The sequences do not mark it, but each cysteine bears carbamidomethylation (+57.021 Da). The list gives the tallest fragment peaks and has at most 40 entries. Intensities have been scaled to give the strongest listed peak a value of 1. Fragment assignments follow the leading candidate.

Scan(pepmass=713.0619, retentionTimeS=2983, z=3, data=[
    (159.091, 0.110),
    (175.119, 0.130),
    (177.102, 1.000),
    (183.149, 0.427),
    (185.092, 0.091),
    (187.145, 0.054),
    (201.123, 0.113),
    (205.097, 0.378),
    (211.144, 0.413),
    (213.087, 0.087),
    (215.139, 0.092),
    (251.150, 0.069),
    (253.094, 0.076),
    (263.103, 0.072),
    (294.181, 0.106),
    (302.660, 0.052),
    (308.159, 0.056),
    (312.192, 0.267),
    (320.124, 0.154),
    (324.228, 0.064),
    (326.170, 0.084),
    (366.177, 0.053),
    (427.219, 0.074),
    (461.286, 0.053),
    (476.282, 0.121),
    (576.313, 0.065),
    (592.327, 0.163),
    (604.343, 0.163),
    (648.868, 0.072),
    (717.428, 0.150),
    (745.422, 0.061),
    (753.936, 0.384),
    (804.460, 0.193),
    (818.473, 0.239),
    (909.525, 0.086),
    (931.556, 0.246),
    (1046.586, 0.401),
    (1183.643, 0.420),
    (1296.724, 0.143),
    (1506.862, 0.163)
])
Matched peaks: 175.119: y1 +R, 476.282: y4 +SLT, 604.343: y5 +Q, 717.428: y6 +L, 818.473: y7 +T, 931.556: y8 +L, 1046.586: y9 +D, 1183.643: y10 +H, 592.327: y10++, 1296.724: y11 +L, 648.868: y11++, 1506.862: y13 +PL, 753.936: y13++, 804.460: y14++ +T, 909.525: y16++ +PL, 205.097: b2 +GF, 320.124: b3 +D, 745.422: y13-NH3++, 177.102: a2, 183.149: int. PL-CO, 185.092: int. DP-CO, 187.145: int. LT-CO, 201.123: int. SL, 211.144: int. PL, 213.087: int. DP, 215.139: int. LT, 251.150: int. LH, 253.094: int. HD, 263.103: int. FD, 294.181: int. PLT-H2O, 312.192: int. PLT, 324.228: int. PLL, 326.170: int. DPL, 366.177: int. LHD, 427.219: int. DPLT, 461.286: int. PLLH, 576.313: int. PLLHD
Rank 1: GFDPLTPLLHDLTLQSLTR 0.99
Theoretical neutral mass: 2136.1579 Da
Matched intensity: 97%
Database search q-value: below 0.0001
Precursor neutral mass: 2136.164 Da

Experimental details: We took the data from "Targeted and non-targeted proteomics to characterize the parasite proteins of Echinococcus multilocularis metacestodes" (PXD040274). Material from Echinococcus multilocularis was analysed. Conditions of this sample: material: metacestode vesicle tissue; method: nanoLC C18, Q Exactive, data-dependent label-free. Proteolysis: trypsin. The technique used to fragment the peptides was HCD.